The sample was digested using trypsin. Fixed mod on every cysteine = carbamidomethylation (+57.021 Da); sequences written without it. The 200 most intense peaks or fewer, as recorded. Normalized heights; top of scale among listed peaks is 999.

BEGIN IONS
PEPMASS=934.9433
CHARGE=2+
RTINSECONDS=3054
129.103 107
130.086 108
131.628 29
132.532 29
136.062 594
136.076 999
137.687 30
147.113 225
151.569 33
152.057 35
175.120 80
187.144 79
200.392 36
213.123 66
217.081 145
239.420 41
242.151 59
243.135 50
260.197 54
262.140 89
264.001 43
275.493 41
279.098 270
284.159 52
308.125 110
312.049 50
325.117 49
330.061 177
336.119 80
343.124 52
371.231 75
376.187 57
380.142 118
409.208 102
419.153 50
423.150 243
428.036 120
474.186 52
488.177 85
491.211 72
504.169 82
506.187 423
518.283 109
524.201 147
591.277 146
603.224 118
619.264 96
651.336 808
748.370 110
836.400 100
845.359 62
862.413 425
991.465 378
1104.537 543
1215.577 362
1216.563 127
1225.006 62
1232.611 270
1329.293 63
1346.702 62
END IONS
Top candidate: SGYDTIQLENTEEEIK [secure, 99%]
Mods: none; Elemental formula: C79H125N19O33; Calculated mass: 1867.8687 Da; Share of listed intensity explained: 59%; Bond coverage: 11 of 15; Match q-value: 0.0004; Neutral mass: 1867.872 Da; Stretches of unproven order: S1-Y3, T11-E12
Peak identities: 129.103: y1-H2O; 130.086: y1-NH3; 136.076: immonium Y; 147.113: y1; 217.081: int(DT); 242.151: int(IQ); 243.135: int(LE); 260.197: y2; 279.098: int(YD); 308.125: b3; 336.119: int(GYD); 371.231: y3-H2O; 423.150: b4; 474.186: int(ENTE); 506.187: b5-H2O; 518.283: y4; 524.201: b5; 619.264: b6-H2O; 748.370: y6; 862.413: y7; 991.465: y8; 1104.537: y9; 1215.577: y10-NH3; 1232.611: y10